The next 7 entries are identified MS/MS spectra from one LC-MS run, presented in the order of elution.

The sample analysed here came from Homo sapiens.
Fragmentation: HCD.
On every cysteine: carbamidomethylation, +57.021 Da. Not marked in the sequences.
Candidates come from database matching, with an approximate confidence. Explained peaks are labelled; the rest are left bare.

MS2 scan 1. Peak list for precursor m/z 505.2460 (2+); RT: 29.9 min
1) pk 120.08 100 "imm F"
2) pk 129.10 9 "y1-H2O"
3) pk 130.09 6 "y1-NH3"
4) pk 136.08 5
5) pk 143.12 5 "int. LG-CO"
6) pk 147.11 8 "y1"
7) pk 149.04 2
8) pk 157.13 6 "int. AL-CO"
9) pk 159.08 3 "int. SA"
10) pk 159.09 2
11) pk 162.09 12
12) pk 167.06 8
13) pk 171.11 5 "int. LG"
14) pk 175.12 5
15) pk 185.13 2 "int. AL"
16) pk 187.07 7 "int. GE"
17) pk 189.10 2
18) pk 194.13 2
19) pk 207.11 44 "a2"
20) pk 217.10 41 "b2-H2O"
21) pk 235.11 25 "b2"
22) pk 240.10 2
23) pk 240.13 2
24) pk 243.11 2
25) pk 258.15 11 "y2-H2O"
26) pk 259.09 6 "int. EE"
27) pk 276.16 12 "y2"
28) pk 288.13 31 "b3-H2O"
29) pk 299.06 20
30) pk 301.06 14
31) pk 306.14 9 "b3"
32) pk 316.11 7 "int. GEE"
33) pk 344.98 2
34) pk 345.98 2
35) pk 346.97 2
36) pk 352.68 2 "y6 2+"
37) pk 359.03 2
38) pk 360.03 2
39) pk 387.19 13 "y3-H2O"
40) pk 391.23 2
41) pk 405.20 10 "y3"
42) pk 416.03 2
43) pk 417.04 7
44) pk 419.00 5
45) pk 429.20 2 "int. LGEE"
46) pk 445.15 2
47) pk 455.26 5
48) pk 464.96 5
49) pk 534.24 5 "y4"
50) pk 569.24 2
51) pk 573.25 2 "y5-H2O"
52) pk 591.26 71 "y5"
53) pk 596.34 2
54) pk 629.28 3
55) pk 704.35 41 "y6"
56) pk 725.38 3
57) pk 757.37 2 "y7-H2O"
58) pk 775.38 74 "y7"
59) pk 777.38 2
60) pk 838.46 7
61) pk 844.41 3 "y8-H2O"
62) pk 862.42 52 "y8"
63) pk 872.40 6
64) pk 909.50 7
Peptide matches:
- FSALGEEEK - firm, 99%
Elemental formula: C44H68N10O17
Calculated monoisotopic mass: 1008.4764 Da
Residues the ladder does not order: none

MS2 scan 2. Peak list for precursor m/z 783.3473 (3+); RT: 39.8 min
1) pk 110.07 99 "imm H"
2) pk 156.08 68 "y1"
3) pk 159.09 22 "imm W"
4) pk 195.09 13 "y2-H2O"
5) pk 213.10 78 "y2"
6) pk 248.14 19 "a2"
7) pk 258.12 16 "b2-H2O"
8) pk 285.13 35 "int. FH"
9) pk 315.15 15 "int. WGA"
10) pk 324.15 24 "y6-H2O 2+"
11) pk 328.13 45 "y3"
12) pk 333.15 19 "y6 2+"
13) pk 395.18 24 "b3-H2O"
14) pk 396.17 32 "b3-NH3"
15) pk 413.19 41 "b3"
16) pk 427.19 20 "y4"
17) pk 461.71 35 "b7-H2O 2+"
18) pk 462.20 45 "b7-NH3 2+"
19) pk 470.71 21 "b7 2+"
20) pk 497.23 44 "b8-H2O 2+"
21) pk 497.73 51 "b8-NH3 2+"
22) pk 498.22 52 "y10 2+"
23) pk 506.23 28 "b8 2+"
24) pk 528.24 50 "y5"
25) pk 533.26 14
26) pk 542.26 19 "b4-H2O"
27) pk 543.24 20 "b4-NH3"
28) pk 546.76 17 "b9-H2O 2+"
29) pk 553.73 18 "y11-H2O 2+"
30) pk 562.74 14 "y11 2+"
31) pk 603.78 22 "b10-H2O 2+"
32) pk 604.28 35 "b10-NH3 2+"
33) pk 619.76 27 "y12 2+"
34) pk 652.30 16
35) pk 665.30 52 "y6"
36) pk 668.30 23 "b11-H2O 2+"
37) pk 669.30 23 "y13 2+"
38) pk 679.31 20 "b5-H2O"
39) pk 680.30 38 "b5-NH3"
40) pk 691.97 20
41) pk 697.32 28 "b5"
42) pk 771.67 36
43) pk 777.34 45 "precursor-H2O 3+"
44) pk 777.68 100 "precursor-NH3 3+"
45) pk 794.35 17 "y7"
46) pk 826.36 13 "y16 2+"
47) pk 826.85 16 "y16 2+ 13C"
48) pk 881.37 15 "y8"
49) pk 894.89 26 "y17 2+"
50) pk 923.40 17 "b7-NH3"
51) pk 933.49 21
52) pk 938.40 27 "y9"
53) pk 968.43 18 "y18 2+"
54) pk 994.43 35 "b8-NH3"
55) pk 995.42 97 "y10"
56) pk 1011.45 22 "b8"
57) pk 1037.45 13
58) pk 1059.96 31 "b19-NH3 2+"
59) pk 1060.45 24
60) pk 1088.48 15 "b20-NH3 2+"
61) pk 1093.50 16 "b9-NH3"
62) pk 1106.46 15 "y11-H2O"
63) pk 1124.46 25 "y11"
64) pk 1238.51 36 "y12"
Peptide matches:
- QFHFHWGAVNEGGSEHTVDGH - firm, 99%
Elemental formula: C104H138N32O32
Calculated monoisotopic mass: 2347.0155 Da
Residues the ladder does not order: Q1-H3, W6-G7

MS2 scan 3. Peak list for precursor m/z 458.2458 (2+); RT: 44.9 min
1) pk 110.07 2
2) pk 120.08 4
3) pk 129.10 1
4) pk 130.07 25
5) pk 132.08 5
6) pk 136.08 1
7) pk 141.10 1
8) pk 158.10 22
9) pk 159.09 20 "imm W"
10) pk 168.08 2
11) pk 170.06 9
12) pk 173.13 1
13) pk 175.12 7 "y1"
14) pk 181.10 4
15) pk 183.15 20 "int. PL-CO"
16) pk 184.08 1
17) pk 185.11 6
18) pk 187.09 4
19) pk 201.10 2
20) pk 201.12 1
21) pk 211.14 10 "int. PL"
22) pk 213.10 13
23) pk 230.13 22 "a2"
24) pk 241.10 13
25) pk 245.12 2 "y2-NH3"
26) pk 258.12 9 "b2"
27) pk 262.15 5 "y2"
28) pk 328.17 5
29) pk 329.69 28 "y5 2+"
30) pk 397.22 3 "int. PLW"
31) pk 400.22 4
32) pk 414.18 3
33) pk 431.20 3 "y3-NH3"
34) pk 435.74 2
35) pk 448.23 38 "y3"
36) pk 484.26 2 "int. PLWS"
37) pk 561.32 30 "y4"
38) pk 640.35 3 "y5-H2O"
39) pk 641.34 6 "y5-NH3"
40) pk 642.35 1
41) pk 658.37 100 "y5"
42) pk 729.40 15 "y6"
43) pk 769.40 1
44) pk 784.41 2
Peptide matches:
- WAPLWSR - firm, 99%
Elemental formula: C45H62N12O9
Calculated monoisotopic mass: 914.4763 Da
Residues the ladder does not order: none

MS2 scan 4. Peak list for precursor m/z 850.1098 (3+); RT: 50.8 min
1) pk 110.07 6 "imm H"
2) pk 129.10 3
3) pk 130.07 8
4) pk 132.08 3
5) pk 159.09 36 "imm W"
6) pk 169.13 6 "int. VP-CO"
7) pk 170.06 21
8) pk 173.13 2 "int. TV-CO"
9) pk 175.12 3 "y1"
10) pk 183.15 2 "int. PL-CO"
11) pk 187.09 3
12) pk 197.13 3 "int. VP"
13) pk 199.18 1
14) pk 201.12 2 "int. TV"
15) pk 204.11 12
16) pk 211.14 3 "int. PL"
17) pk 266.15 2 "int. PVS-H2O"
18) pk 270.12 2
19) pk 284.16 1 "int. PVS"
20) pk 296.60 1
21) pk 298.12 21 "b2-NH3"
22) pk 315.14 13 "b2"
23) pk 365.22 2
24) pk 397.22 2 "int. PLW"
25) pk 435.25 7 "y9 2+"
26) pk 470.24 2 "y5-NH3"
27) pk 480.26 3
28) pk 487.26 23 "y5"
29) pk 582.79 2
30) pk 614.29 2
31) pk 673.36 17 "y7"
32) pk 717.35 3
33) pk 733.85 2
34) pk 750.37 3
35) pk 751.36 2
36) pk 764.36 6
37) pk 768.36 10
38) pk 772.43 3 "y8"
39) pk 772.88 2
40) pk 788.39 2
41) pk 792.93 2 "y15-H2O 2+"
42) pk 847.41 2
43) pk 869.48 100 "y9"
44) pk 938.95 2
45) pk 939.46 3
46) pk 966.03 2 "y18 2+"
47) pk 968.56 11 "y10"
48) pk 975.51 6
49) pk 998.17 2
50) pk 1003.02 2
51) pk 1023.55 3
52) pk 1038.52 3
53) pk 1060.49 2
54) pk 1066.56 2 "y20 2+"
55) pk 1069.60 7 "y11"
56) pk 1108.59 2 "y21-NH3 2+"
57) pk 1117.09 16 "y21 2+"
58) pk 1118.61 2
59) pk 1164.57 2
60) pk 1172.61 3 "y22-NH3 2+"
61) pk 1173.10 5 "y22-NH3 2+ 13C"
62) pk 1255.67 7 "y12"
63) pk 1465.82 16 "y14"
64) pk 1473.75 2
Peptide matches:
- WQTSNNTLHPLWTVPVSVPGGTR at M+1 - good, 90%
Elemental formula: C115H175N33O33
Calculated monoisotopic mass: 2546.3030 Da
Residues the ladder does not order: W1-Q2, S4-N5, N6-H9, P10-L11, S17-V18, P19-T22

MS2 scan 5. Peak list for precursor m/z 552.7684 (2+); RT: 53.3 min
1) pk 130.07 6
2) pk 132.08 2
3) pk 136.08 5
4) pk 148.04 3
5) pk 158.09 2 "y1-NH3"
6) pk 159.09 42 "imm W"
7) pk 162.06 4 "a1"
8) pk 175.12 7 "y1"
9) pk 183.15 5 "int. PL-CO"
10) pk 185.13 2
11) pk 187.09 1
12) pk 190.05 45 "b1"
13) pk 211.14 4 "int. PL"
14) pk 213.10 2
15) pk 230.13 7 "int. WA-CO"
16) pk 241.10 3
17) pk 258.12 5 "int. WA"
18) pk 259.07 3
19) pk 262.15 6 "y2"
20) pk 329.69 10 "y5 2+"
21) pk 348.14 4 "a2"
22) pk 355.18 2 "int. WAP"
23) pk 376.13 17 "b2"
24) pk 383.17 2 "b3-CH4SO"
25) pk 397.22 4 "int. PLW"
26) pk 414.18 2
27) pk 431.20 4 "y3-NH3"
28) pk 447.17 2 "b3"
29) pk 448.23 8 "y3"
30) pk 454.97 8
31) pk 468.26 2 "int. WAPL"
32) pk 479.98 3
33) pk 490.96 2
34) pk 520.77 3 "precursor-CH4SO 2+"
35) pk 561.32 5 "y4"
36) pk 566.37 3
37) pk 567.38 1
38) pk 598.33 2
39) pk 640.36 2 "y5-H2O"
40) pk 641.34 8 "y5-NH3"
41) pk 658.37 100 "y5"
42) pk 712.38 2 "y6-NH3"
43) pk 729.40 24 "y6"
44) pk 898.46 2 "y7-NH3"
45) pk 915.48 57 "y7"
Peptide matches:
- [Acetyl]-M[Oxidation]WAPLWSR - firm, 99%
Elemental formula: C52H73N13O12S
Calculated monoisotopic mass: 1103.5222 Da
Residues the ladder does not order: none

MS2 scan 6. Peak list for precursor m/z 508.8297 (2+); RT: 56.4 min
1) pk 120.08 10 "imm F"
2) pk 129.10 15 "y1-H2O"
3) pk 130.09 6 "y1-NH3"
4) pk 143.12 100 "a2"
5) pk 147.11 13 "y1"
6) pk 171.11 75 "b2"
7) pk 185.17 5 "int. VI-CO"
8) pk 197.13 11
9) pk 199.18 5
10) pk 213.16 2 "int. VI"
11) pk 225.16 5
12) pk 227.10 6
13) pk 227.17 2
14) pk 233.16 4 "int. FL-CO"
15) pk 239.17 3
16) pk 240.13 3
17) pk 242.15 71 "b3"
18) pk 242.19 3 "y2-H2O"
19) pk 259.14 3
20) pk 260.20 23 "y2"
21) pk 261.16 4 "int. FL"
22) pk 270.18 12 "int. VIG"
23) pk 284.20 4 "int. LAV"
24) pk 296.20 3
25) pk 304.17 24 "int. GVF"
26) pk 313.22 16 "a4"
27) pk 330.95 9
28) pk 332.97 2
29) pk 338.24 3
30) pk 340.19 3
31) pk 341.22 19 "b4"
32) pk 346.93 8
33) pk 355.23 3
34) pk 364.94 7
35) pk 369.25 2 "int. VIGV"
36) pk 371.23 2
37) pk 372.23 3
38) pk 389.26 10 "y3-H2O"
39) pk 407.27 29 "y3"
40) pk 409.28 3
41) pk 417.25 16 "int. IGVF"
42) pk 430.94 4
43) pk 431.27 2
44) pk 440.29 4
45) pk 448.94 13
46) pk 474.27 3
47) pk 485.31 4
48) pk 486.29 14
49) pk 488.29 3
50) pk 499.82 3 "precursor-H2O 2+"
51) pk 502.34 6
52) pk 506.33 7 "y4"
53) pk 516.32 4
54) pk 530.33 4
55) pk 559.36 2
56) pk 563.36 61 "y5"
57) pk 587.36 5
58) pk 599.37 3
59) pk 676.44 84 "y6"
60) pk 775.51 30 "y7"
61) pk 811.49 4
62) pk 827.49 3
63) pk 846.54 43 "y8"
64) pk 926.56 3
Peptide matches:
- GLAVIGVFLK - firm, 99%
Elemental formula: C50H85N11O11
Calculated monoisotopic mass: 1015.6430 Da
Residues the ladder does not order: G1-L2

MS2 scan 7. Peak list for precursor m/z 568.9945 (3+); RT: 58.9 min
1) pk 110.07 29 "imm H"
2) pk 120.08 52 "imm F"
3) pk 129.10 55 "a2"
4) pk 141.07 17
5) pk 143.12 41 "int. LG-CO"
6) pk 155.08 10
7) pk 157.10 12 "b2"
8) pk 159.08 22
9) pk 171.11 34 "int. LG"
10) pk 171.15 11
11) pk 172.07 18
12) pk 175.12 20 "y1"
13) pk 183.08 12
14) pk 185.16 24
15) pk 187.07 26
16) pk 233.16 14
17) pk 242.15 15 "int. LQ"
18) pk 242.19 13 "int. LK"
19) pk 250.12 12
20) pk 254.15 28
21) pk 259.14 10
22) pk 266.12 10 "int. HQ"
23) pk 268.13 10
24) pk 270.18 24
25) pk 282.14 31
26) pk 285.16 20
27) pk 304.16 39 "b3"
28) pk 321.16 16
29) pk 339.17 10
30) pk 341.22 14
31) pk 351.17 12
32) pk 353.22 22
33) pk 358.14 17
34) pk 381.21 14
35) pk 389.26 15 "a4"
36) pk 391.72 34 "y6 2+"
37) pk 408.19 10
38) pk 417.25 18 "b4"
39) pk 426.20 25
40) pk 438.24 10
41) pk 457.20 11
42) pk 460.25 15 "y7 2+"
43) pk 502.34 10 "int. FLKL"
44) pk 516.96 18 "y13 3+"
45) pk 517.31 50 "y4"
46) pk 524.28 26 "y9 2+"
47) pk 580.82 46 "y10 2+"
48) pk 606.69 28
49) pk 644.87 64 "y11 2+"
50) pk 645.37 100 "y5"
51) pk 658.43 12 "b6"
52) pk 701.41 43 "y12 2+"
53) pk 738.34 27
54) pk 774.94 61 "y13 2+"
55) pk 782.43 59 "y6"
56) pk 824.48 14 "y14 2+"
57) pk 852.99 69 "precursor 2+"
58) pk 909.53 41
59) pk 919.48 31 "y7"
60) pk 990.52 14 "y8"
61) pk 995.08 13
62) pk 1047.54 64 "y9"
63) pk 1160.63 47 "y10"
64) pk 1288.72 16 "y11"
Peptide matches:
- GVFLKLGAHHQTLQR - firm, 99%
Elemental formula: C77H125N25O19
Calculated monoisotopic mass: 1703.9584 Da
Residues the ladder does not order: T12-Q14